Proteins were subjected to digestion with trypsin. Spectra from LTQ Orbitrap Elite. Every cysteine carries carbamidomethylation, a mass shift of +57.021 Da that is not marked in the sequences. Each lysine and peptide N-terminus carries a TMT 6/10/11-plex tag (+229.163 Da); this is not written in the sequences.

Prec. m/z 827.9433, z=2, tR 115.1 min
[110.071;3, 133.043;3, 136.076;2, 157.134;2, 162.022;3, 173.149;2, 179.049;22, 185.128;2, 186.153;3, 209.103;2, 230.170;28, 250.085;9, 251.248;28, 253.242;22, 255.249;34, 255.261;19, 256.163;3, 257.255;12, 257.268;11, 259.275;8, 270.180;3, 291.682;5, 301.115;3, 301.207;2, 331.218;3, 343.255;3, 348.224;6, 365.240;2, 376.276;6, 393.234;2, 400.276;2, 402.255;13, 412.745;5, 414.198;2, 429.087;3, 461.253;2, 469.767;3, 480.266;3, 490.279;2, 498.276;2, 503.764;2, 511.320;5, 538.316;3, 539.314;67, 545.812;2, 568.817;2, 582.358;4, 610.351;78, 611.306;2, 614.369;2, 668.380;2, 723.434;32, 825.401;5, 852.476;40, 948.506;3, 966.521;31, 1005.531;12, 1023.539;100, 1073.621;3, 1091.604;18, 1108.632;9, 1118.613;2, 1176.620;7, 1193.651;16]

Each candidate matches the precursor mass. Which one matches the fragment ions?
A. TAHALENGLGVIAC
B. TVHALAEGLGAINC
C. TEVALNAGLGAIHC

A

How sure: firm
Marked peaks:
| m/z | ion |
|---|---|
| 179.049 | y1 +C |
| 250.085 | y2 +A |
| 331.218 | b1 +T |
| 402.255 | b2 +A |
| 539.314 | b3 +H |
| 610.351 | b4 +A |
| 723.434 | b5 +L |
| 852.476 | b6 +E |
| 966.521 | b7 +N |
| 1023.539 | b8 +G |
| 568.817 | b9(2+) +L |
| 1193.651 | b10 +G |
| 948.506 | b7-H2O |
| 1005.531 | b8-H2O |
| 503.764 | b8-NH3(2+) |
| 1118.613 | b9-H2O |
| 1176.620 | b10-NH3 |
| 511.320 | a3 |
| 582.358 | a4 |
| 157.134 | internal AL-CO |
| 185.128 | internal AL |
| 209.103 | internal AH |
| 270.180 | internal LGV |
| 301.115 | internal ENG |
| 414.198 | internal LENG |
| 110.071 | Imm-H |
| 133.043 | Imm-C(cam) |
| 230.170 | tag ion |